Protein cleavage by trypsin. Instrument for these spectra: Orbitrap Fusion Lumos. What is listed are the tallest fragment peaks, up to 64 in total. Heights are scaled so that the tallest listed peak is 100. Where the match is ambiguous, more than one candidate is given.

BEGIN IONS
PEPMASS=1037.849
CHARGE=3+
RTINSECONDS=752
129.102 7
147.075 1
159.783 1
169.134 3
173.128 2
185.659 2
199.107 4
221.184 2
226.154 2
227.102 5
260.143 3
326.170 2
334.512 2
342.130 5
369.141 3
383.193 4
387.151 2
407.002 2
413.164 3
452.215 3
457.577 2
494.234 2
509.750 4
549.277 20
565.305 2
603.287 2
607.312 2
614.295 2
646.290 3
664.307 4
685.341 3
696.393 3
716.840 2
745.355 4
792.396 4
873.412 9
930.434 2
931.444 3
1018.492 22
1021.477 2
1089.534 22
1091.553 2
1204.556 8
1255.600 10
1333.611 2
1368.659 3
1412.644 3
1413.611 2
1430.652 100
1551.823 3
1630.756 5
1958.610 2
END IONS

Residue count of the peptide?
27 residues.

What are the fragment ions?
y12 1430.652
y8 1018.492
y9 1089.534
y4 549.277
b11 1255.600
b7 873.412
y10 1204.556
internal-PED 342.130
y14 1630.756
internal-PE 227.102
b6 745.355
y8(2+) 509.750
y6 792.396
y5 664.307
internal-PE-CO 199.107
internal-GPVE 383.193
b5 646.290
internal-EEQ-H2O 369.141
y7-H2O(2+) 452.215
b8 iso1 931.444
b2 260.143
internal-PEDA 413.164
y12-H2O 1412.644
y11 1333.611
b8 930.434
y12-NH3 1413.611
internal-EEQ 387.151
y19(2+) 1091.553
internal-PVE 326.170

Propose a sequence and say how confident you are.
MKEEQVQGPVELLSIPEDAPEKDWTSR (0.99)

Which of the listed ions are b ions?
b2, b5, b6, b7, b8 and b11.